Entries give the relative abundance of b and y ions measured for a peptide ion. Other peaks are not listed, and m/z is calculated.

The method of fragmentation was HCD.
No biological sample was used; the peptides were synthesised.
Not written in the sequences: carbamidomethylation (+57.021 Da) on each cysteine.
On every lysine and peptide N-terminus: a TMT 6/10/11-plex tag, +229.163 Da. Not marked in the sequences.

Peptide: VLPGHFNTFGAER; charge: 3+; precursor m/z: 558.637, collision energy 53
175.119 31 y1
188.103 4 y3(2+)
304.162 2 y2
329.239 100 b1
367.232 3 b5(2+)
375.199 1 y3
432.220 7 y4
442.323 72 b2
539.375 7 b3
579.289 4 y5
596.397 36 b4
680.336 2 y6
794.379 2 y7
941.448 1 y8

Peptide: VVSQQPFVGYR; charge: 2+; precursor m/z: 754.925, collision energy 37
175.119 100 y1
329.239 70 b1
395.204 15 y3
428.307 33 b2
494.272 7 y4
515.339 15 b3
641.341 4 y5
643.398 30 b4
738.393 30 y6
771.456 63 b5
866.452 7 y7
1015.577 11 b7
1081.542 37 y9
1114.646 4 b8
1171.667 7 b9
1180.611 48 y10

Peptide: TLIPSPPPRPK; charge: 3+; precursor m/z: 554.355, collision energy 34
331.218 18 b1
363.745 2 y4(2+)
376.276 4 y1
412.271 2 y5(2+)
444.302 28 b2
460.798 33 y6(2+)
473.328 22 y2
504.314 5 y7(2+)
552.840 100 y8(2+)
557.386 60 b3
594.869 14 b9(2+)
609.382 18 y9(2+)
665.924 11 y10(2+)
741.471 31 b5
823.535 4 y5
920.588 6 y6
1104.673 26 y8

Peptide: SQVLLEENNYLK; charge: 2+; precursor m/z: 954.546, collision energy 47
317.202 56 b1
376.276 31 y1
445.261 100 b2
489.360 11 y2
544.329 54 b3
652.423 4 y3
657.413 33 b4
766.466 2 y4
770.497 10 b5
899.540 6 b6
1028.583 2 b7

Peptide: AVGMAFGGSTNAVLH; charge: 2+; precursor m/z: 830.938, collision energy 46
156.077 100 y1
269.161 12 y2
301.207 36 b1
400.276 19 b2
457.297 39 b3
588.338 50 b4
659.375 67 b5
806.443 14 b6
863.465 10 b7
920.486 10 b8
1007.518 3 b9
1108.566 1 b10
1222.609 2 b11

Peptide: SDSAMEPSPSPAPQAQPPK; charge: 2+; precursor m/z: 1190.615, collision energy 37
317.202 3 b1
376.276 49 y1
432.229 18 b2
473.328 22 y2
519.261 10 b3
570.381 100 y3
590.298 22 b4
698.440 4 y4
721.339 26 b5
765.927 1 y13(2+)
769.477 5 y5
850.381 55 b6
947.434 6 b7
994.588 12 y7
1034.466 12 b8
1162.678 4 y9
1218.551 8 b10
1346.763 2 y11
1386.641 5 b12
1530.848 2 y13

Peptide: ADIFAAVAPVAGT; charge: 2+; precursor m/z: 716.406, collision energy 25
248.124 2 y3
416.234 2 b2
444.245 52 y5
515.282 18 y6
529.318 2 b3
676.387 4 b4
747.424 8 b5
818.461 28 b6
917.529 41 b7
988.567 100 b8
1184.688 7 b10
1255.725 3 b11

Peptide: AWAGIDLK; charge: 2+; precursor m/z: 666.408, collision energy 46
301.207 100 b1
359.239 1 y4(2+)
376.276 40 y1
487.287 42 b2
489.360 48 y2
558.324 19 b3
604.387 12 y3
615.345 33 b4
717.471 3 y4
728.429 4 b5
774.492 9 y5
843.456 22 b6
845.529 8 y6
956.540 1 b7
1031.609 2 y7

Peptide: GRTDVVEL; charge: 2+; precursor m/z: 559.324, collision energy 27
132.102 5 y1
261.145 5 y2
330.187 72 b4(2+)
360.213 2 y3
379.722 17 b5(2+)
429.256 30 b6(2+)
493.777 100 b7(2+)
659.367 2 b4
758.436 3 b5
857.504 7 b6
986.547 2 b7

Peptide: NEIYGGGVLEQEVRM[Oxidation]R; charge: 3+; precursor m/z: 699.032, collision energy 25
175.119 44 y1
289.166 74 y4(2+)
322.154 13 y2
344.213 22 b1
353.687 8 y5(2+)
417.716 100 y6(2+)
473.256 58 b2
586.340 38 b3
645.335 19 y11(2+)
673.846 21 y12(2+)
755.378 33 y13(2+)
811.920 50 y14(2+)
863.446 12 b6
876.441 28 y15(2+)
887.470 40 b14(2+)
920.468 64 b7
960.988 57 b15(2+)
1019.536 74 b8
1132.620 17 b9
1261.663 47 b10
1518.764 26 b12

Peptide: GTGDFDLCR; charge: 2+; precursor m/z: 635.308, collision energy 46
175.119 86 y1
287.192 15 b1
335.150 14 y2
388.239 9 b2
445.261 12 b3
448.234 73 y3
560.288 100 b4
563.261 2 y4
707.356 14 b5
710.329 20 y5
822.383 64 b6

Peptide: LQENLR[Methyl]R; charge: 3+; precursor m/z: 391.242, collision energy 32
175.119 100 y1
229.664 11 y3(2+)
286.685 70 y4(2+)
343.254 70 b1
415.236 27 y6(2+)
471.313 65 b2
499.303 35 b6(2+)
572.363 19 y4
600.355 51 b3
714.398 28 b4
827.482 7 b5

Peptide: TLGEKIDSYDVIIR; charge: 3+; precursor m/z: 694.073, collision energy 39
175.119 51 y1
288.203 7 y2
331.218 19 b1
401.287 5 y3
444.302 9 b2
494.316 16 b5(2+)
500.355 61 y4
550.858 7 b6(2+)
608.371 54 b7(2+)
615.382 4 y5
630.366 9 b4
651.887 7 b8(2+)
725.927 7 y10(2+)
733.419 4 b9(2+)
778.446 2 y6
790.448 9 y11(2+)
790.932 100 b10(2+)
818.959 9 y12(2+)
840.466 23 b11(2+)
865.478 33 y7
875.501 11 y13(2+)
897.008 7 b12(2+)
953.551 9 b13(2+)
980.505 7 y8
1093.589 4 y9